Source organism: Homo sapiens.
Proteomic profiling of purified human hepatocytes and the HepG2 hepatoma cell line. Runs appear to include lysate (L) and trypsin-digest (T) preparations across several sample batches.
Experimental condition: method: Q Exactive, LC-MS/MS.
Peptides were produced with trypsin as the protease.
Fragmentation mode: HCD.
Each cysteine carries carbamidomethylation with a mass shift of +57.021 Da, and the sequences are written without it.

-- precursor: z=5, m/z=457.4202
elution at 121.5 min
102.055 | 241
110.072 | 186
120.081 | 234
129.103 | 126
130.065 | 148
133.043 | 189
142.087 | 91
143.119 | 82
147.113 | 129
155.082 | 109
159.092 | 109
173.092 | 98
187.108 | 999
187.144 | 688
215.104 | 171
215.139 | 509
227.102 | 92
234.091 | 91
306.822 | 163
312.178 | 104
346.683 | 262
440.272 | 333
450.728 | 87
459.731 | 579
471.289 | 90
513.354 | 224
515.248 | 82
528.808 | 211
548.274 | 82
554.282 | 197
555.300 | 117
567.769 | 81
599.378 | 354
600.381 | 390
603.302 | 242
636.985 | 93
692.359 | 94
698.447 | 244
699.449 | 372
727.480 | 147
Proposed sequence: DVCTFLRWASEPEHDHRK
Est. probability: 0.99
Lower-ranked matches: none close
Calculated monoisotopic mass: 2282.0651 Da; Precursor mass error: -0.2 ppm; Intensity explained: 54%; Cleavages seen: 10 of 17; Species: Homo sapiens; Measured neutral mass: 2282.065 Da; Residues the ladder does not order: D1-V2, L6-A9, S10-E11, P12-E13, H16-R17
Marked peaks:
ion	m/z
y1	147.113
y3	440.272
y4	555.300
y5	692.359
y5(2+)	346.683
y7(2+)	459.731
y7(3+)	306.822
y9(2+)	567.769
y13(3+)	554.282
y14(3+)	603.302
y15(3+)	636.985
b2	215.104
y1-H2O	129.103
y7-H2O(2+)	450.728
y8-H2O(2+)	515.248
a2	187.108
internal EP	227.102
imm. E	102.055
imm. H	110.072
imm. F	120.081
imm. C(cam)	133.043
imm. W	159.092